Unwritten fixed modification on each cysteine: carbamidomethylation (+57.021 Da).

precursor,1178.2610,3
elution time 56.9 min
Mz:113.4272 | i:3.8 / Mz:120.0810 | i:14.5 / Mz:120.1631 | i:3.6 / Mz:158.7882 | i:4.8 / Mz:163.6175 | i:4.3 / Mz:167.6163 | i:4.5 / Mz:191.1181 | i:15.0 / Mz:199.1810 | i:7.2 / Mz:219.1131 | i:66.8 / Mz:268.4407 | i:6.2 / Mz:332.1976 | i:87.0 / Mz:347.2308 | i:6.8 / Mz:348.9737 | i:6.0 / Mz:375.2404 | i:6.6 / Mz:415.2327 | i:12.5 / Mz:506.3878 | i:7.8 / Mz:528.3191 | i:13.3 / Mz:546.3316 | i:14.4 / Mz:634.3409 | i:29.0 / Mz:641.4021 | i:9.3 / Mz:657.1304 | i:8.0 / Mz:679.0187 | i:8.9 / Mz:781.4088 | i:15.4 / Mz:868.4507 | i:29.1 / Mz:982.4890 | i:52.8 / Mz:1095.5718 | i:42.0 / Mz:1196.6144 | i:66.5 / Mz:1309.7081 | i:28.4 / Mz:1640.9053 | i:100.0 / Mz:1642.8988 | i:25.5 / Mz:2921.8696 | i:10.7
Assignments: 120.0810: imm. F, 191.1181: AF-CO internal, 219.1131: AF internal, 332.1976: AFI internal, 347.2308: y(3), 634.3409: y(6), 781.4088: y(7), 868.4507: y(8), 982.4890: y(9), 1095.5718: y(10), 1196.6144: y(11), 1309.7081: y(12), 1640.9053: y(15)
Peptide: TADAM[Oxidation]CPILEFEADRRAFIITINSFGTELSK
Posterior probability: 0.90
PTMs: oxidation on M5
Molecular formula: C155H246N40O50S2
Theoretical neutral mass: 3531.7378 Da
Backbone bonds with an ion: 9 of 30
Protein: V-type proton ATPase subunit d 1 (ATP6V0D1, P61421)
Position in protein: 204-234
Stretches of unproven order: T1-R16, A17-I19, G26-E28, L29-K31

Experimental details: Taxonomy: Homo sapiens. Fragmentation = HCD.